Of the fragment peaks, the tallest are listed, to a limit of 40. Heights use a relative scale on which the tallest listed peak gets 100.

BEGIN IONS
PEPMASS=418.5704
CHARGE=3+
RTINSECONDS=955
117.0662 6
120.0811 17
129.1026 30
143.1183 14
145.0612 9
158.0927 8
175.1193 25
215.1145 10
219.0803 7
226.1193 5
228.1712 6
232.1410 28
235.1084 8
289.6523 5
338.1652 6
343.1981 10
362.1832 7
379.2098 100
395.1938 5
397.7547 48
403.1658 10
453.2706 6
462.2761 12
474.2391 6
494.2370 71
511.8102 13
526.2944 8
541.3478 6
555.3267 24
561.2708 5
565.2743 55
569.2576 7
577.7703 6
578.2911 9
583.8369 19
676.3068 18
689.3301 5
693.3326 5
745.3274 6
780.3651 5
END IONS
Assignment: SGSVEPRPGVIR (confidence 99%)
Molecular formula: C53H92N18O17; Precursor mass error: +0.5 ppm; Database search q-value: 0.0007; Residues whose order the peaks leave open: P6-R7, P8-I11
Ion assignments: 175.1193 [y1], 541.3478 [y5], 397.7547 [y7++], 462.2761 [y8++], 511.8102 [y9++], 555.3267 [y10++], 583.8369 [y11++], 145.0612 [b2], 158.0927 [y1-NH3], 453.2706 [y8-H2O++], 117.0662 [a2]
Likely co-fragmented peptide: VKDMSQADFGR [z=3] - 228.1712 [b2], 232.1410 [y2], 343.1981 [b3], 379.2098 [y3], 474.2391 [b4], 494.2370 [y4], 561.2708 [b5], 565.2743 [y5], 689.3301 [b6], 693.3326 [y6], 780.3651 [y7]

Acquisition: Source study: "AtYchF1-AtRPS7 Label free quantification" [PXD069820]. Sample source (organism): Arabidopsis thaliana. Sample details: material: whole seedlings; time: 11 days old. Proteolysis was carried out with trypsin. Note that the data were acquired on Orbitrap Fusion Lumos with HCD fragmentation.